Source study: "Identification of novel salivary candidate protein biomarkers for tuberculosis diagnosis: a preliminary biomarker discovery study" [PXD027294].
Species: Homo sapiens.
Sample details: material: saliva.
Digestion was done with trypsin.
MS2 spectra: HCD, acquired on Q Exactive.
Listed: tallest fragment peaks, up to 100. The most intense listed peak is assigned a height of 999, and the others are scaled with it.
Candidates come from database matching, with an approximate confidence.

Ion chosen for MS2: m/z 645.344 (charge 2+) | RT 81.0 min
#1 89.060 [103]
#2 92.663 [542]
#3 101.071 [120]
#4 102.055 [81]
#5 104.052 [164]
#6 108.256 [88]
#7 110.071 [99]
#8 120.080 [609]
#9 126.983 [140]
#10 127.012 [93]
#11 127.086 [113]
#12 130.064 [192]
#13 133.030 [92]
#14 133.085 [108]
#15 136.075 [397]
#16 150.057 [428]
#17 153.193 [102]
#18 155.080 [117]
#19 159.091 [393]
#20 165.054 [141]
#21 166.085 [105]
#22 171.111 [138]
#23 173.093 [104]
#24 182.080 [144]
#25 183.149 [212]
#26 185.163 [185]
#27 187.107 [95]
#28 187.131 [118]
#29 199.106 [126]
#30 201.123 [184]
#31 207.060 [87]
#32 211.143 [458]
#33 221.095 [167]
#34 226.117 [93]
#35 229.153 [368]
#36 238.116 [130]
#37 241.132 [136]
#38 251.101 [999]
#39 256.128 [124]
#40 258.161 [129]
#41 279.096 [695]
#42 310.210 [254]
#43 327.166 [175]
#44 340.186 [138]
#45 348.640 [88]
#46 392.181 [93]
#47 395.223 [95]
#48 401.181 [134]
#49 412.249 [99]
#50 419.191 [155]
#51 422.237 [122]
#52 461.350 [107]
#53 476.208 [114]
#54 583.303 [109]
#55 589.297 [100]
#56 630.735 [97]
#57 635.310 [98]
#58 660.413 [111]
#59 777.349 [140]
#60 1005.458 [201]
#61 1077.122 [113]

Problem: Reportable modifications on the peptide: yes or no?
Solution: No, there is none to report.

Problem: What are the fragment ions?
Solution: 150.057 (y1), 221.095 (y2), 419.191 (y4), 476.208 (y5), 589.297 (y6), 279.096 (b2), 392.181 (b3), 401.181 (y4-H2O), 251.101 (a2), 238.116 (int(GPT-H2O)), 256.128 (int(GPT)), 310.210 (int(PLV)), 327.166 (int(GPTA)), 104.052 (M immonium), 136.075 (Y immonium)

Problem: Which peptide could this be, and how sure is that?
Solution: DYLPLVLGPTAM
ID confidence: 99%

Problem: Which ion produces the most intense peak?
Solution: Ion: a2. m/z: 251.101. Corresponds to the first 2 residues (DY), charge 1+, minus CO.

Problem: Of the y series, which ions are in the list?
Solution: y1, y2, y4, y5 and y6.

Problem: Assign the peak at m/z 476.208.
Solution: m/z 476.208: y5, the last 5 residues (GPTAM), charge 1+.

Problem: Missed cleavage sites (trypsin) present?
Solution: None present.